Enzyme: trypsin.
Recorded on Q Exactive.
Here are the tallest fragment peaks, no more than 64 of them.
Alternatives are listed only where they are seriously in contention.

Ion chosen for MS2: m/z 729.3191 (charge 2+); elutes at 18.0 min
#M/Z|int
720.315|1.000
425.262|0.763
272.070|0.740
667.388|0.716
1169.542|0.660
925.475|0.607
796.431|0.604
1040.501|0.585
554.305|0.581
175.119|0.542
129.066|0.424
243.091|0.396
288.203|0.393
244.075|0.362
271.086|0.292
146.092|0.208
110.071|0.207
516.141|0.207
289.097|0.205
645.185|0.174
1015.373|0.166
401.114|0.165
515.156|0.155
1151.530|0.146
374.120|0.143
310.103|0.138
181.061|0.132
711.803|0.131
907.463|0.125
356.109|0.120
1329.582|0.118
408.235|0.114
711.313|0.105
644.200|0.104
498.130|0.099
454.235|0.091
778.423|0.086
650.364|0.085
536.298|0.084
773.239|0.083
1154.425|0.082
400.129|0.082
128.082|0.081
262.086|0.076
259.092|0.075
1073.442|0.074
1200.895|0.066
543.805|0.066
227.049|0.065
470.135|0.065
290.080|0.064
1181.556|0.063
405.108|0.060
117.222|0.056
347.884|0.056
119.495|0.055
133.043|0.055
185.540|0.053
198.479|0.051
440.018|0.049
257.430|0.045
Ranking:
  QC[+57.0215]EDEELEHLR (high, 99%)
Calculated monoisotopic mass: 1456.6253 Da
Explained intensity: 78%
Bond coverage: 10 of 10
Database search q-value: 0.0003
From protein: Complement component C7 (C7, P10643)
Residues: 544-554
Observed mass: 1456.624 Da
Fragment assignments:
110.071  imm(H)
133.043  imm(C(cam))
175.119  y1
259.092  internal-EE
262.086  internal-C[+57.0215]E-CO
271.086  b2-H2O
272.070  b2-NH3
288.203  y2
289.097  b2
290.080  internal-C[+57.0215]E
356.109  internal-EDE-H2O
374.120  internal-EDE
400.129  b3-H2O
401.114  b3-NH3
405.108  internal-C[+57.0215]ED
408.235  y3-NH3
425.262  y3
454.235  y7-H2O++
515.156  b4-H2O
516.141  b4-NH3
536.298  y4-H2O
554.305  y4
644.200  b5-H2O
645.185  b5-NH3
650.364  y5-NH3
667.388  y5
720.315  precursor-H2O++
773.239  b6-H2O
778.423  y6-H2O
796.431  y6
907.463  y7-H2O
925.475  y7
1015.373  b8-H2O
1040.501  y8
1151.530  y9-H2O
1169.542  y9
1329.582  y10